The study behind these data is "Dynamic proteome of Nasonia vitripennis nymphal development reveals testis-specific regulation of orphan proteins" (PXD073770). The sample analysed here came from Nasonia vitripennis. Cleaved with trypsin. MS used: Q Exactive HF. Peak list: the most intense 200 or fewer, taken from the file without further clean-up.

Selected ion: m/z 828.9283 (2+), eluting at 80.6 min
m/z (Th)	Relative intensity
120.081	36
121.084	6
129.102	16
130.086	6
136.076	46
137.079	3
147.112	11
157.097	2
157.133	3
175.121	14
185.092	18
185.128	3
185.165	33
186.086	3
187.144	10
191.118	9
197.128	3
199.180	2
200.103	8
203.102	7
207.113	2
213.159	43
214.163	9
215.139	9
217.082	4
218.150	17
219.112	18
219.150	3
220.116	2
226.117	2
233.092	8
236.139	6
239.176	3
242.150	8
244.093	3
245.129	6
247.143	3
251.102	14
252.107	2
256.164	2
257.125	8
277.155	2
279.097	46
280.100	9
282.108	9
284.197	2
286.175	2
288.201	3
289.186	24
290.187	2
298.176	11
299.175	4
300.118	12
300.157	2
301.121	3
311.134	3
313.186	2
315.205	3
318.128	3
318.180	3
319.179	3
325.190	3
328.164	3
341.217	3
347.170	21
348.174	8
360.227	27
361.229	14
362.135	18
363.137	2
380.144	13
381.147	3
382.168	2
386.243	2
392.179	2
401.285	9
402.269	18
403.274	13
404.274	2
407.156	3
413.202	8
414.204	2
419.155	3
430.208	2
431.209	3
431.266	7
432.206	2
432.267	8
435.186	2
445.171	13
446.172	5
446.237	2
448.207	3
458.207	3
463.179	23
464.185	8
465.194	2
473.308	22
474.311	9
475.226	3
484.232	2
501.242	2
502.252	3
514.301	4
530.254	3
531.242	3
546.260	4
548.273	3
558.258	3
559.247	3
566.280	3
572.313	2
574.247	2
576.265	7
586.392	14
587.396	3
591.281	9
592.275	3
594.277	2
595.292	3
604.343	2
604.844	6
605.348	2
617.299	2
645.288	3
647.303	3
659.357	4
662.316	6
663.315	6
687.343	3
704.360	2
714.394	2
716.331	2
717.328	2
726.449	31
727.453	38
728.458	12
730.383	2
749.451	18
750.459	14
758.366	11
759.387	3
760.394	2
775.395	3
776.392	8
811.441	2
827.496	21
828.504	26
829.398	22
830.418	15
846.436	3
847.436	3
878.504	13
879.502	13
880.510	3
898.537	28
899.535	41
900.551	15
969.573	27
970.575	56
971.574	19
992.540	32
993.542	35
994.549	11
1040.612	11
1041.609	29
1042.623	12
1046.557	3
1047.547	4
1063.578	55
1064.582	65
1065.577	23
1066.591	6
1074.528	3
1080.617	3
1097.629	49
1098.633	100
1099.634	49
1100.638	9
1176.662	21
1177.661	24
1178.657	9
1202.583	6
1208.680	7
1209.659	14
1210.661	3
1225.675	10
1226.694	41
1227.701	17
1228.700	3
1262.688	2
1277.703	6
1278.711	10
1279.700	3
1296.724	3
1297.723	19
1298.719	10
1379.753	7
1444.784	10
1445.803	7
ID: YDTTLANEYLALAAK (prob. 99%)
PTMs: none
Chemical formula: C75H117N17O25
Mass error: +0.8 ppm
Species: Nasonia vitripennis
Neutral mass: 1655.842 Da
Order taken from the database: Y1-D2
Peak assignments:
147.112  y1
218.150  y2
289.186  y3
402.269  y4
473.308  y5
586.392  y6
749.451  y7
878.504  y8
992.540  y9
1063.578  y10
1176.662  y11
1277.703  y12
279.097  b2
380.144  b3
594.277  b5
129.102  y1-H2O
130.086  y1-NH3
1046.557  y10-NH3
362.135  b3-H2O
463.179  b4-H2O
576.265  b5-H2O
647.303  b6-H2O
251.102  a2
566.280  a5
256.164  internal ALA
286.175  internal TLA
300.118  internal DTT-H2O
318.128  internal DTT
407.156  internal NEY
431.209  internal DTTL
136.076  Y immonium
137.079  Y immonium 13C
219.150  y2 13C
252.107  a2 13C
280.100  b2 13C
290.187  y3 13C
301.121  internal DTT-H2O 13C
363.137  b3-H2O 13C
381.147  b3 13C
464.185  b4-H2O 13C
474.311  y5 13C
587.396  y6 13C
750.459  y7 13C
879.502  y8 13C
880.510  y8 13C2
993.542  y9 13C
994.549  y9 13C2
1064.582  y10 13C
1065.577  y10 13C2
1177.661  y11 13C
1178.657  y11 13C2
Probable second peptide in the scan: LVFAQGAAATPVELLR, charge 2, m/z 828.48; its peaks: b2 213.159, y2 288.201, b3 360.227, y3 401.285, b4 431.266, y6 726.449, y7 827.496, y8 898.537, y9 969.573, y10 1040.612, y11 1097.629, y13 1296.724